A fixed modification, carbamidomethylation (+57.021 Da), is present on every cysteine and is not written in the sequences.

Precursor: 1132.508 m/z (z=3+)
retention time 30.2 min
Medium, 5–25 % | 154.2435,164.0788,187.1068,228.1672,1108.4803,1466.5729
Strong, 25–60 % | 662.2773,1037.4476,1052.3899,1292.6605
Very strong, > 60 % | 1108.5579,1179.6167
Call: SVVTCDIECHFHNDTGCAIANAYTALEAGAK (prob. 60%)
Measured neutral mass: 3394.502 Da
Identified fragments: 187.1068 (b2), 662.2773 (b6), 1037.4476 (y28³⁺), 1108.5579 (y11)

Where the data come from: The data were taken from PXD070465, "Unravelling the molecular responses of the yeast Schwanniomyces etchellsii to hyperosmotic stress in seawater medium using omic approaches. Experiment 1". The sample: organism: Schwanniomyces etchellsii; strain: CECT 11406; material: yeast cells. Digestion protease: trypsin. The instrument was TripleTOF 6600+.